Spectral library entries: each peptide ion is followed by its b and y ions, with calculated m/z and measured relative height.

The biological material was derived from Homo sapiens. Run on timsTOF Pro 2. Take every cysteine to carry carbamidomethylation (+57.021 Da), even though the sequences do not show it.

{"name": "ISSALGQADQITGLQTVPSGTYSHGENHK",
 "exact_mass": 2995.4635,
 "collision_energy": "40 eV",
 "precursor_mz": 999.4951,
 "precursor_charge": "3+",
 "ions": [
  {"mz": 288.155, "intensity": 727, "annotation": "b3"},
  {"mz": 359.193, "intensity": 258, "annotation": "b4"},
  {"mz": 472.277, "intensity": 642, "annotation": "b5"},
  {"mz": 529.298, "intensity": 530, "annotation": "b6"},
  {"mz": 657.297, "intensity": 1000, "annotation": "y12++"},
  {"mz": 657.357, "intensity": 823, "annotation": "b7"},
  {"mz": 757.355, "intensity": 843, "annotation": "y14++"},
  {"mz": 843.421, "intensity": 495, "annotation": "b9"},
  {"mz": 906.437, "intensity": 697, "annotation": "y17++"},
  {"mz": 971.479, "intensity": 227, "annotation": "b10"},
  {"mz": 1072.481, "intensity": 616, "annotation": "y9"},
  {"mz": 1234.594, "intensity": 550, "annotation": "y23++"},
  {"mz": 1263.104, "intensity": 717, "annotation": "y24++"},
  {"mz": 1412.655, "intensity": 222, "annotation": "y13"},
  {"mz": 1683.891, "intensity": 444, "annotation": "b17"}
]}

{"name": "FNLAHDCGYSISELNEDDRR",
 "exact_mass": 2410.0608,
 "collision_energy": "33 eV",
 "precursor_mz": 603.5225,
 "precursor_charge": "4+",
 "ions": [
  {"mz": 262.119, "intensity": 193, "annotation": "b2"},
  {"mz": 331.220, "intensity": 415, "annotation": "y2"},
  {"mz": 446.247, "intensity": 545, "annotation": "y3"},
  {"mz": 459.225, "intensity": 259, "annotation": "y7++"},
  {"mz": 523.747, "intensity": 428, "annotation": "y8++"},
  {"mz": 561.274, "intensity": 718, "annotation": "y4"},
  {"mz": 567.263, "intensity": 40, "annotation": "y9++"},
  {"mz": 623.805, "intensity": 405, "annotation": "y10++"},
  {"mz": 667.321, "intensity": 1000, "annotation": "y11++"},
  {"mz": 683.298, "intensity": 542, "annotation": "b12++"},
  {"mz": 690.317, "intensity": 239, "annotation": "y5"},
  {"mz": 698.326, "intensity": 395, "annotation": "b6"},
  {"mz": 748.852, "intensity": 326, "annotation": "y12++"},
  {"mz": 777.363, "intensity": 256, "annotation": "y13++"},
  {"mz": 857.378, "intensity": 465, "annotation": "y14++"},
  {"mz": 914.892, "intensity": 73, "annotation": "y15++"},
  {"mz": 915.378, "intensity": 512, "annotation": "b8"},
  {"mz": 983.418, "intensity": 551, "annotation": "b17++"},
  {"mz": 983.421, "intensity": 505, "annotation": "y16++"},
  {"mz": 1165.473, "intensity": 309, "annotation": "b10"}
]}

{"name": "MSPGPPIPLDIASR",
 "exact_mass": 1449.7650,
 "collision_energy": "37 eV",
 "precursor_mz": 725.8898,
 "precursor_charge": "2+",
 "ions": [
  {"mz": 446.272, "intensity": 474, "annotation": "y4"},
  {"mz": 470.207, "intensity": 1000, "annotation": "b5"},
  {"mz": 567.260, "intensity": 457, "annotation": "b6"},
  {"mz": 680.344, "intensity": 513, "annotation": "b7"},
  {"mz": 771.436, "intensity": 862, "annotation": "y7"},
  {"mz": 981.573, "intensity": 741, "annotation": "y9"},
  {"mz": 1078.625, "intensity": 858, "annotation": "y10"},
  {"mz": 1135.647, "intensity": 125, "annotation": "y11"},
  {"mz": 1232.700, "intensity": 323, "annotation": "y12"}
]}

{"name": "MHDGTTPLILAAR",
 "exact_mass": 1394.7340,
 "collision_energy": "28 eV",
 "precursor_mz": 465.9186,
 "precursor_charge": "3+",
 "ions": [
  {"mz": 246.156, "intensity": 593, "annotation": "y2"},
  {"mz": 269.107, "intensity": 687, "annotation": "b2"},
  {"mz": 317.193, "intensity": 513, "annotation": "y3"},
  {"mz": 384.134, "intensity": 527, "annotation": "b3"},
  {"mz": 430.277, "intensity": 1000, "annotation": "y4"},
  {"mz": 542.203, "intensity": 417, "annotation": "b5"},
  {"mz": 543.361, "intensity": 843, "annotation": "y5"},
  {"mz": 611.318, "intensity": 370, "annotation": "b12++"},
  {"mz": 643.250, "intensity": 413, "annotation": "b6"},
  {"mz": 656.445, "intensity": 347, "annotation": "y6"},
  {"mz": 753.498, "intensity": 447, "annotation": "y7"},
  {"mz": 853.387, "intensity": 673, "annotation": "b8"}
]}